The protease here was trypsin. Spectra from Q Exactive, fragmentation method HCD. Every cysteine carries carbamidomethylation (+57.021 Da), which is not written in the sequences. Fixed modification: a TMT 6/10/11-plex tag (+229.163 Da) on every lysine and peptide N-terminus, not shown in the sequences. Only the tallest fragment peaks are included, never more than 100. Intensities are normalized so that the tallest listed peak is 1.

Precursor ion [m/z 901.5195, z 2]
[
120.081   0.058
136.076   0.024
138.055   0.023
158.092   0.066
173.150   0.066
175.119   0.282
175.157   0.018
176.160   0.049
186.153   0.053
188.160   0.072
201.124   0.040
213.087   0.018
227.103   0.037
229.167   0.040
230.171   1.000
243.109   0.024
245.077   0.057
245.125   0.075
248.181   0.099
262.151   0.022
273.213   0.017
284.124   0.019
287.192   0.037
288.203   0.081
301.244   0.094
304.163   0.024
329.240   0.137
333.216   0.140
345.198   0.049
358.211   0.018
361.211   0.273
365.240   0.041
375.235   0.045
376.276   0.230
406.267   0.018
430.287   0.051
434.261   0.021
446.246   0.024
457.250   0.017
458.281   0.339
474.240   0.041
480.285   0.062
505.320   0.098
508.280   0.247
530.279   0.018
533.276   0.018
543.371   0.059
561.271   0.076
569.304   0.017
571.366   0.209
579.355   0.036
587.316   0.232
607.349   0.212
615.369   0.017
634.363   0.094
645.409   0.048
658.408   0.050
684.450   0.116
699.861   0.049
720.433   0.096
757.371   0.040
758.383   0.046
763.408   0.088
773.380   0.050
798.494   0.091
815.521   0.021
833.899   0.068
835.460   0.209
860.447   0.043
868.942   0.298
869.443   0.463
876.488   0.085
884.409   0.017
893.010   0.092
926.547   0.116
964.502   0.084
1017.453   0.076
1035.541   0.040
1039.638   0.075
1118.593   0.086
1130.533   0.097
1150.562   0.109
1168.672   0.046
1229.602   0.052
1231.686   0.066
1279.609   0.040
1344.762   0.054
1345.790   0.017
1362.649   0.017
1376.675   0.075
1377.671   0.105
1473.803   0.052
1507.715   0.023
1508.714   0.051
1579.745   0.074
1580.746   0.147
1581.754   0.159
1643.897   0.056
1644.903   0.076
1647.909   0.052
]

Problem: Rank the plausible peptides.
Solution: VELLNQLEEEK - 99%

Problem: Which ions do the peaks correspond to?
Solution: 230.17 whole tag, 301.24 a1, 329.24 b1, 376.28 y1, 430.29 a2, 458.28 b2, 505.32 y2, 543.37 a3, 571.37 b3, 634.36 y3, 684.45 b4, 763.41 y4, 798.49 b5, 876.49 y5, 893.01 p-17(2+), 926.55 b6, 1039.64 b7, 1118.59 y7, 1168.67 b8, 1231.69 y8, 1344.76 y9, 1473.80 y10

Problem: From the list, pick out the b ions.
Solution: b1, b2, b3, b4, b5, b6, b7 and b8.

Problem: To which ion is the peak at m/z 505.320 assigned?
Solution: That's y2 at m/z 505.320, in other words the last 2 residues (EK), charge 1+.